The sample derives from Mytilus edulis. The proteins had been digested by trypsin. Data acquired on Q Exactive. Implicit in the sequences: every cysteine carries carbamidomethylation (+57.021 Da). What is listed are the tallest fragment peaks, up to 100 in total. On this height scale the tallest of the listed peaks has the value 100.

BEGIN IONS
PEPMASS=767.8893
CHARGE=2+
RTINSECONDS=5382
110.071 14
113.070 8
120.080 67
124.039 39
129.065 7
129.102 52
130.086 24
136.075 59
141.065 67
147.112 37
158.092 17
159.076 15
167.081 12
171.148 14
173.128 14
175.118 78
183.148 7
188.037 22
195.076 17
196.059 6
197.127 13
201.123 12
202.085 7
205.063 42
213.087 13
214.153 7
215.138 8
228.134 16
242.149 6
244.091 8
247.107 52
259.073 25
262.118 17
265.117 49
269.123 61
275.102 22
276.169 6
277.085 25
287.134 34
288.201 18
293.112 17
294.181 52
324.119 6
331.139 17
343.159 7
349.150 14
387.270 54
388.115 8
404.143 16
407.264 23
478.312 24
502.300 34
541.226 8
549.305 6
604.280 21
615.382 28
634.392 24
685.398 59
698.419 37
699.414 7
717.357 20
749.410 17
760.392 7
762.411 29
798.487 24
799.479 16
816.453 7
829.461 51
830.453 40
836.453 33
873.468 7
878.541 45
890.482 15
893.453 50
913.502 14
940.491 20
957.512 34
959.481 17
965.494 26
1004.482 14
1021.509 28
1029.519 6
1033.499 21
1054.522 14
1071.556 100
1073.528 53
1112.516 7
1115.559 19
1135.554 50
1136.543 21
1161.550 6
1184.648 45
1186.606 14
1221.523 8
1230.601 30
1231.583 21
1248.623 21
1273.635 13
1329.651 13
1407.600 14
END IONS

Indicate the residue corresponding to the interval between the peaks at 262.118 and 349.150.
Gap: 87.032 | Match: serine (S) | Residue mass: 87.032

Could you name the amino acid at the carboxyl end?
R, that is, arginine.

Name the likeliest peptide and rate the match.
FNSINELIEYHR - confident

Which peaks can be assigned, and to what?
110.071 = imm(H) | 120.080 = imm(F) | 136.075 = imm(Y) | 158.092 = y1-NH3 | 175.118 = y1 | 262.118 = b2 | 331.139 = b3-H2O | 349.150 = b3 | 604.280 = y4 | 717.357 = y5 | 830.453 = y6 | 959.481 = y7 | 1073.528 = y8 | 1186.606 = y9 | 1273.635 = y10
Probable second peptide in the scan: EYEM(+15.99)ESDGVALFK, 2+, precursor 767.34. Ions: 147.112 = y1 | 293.112 = b2 | 294.181 = y2 | 407.264 = y3 | 634.392 = y6 | 749.410 = y7 | 1112.516 = y10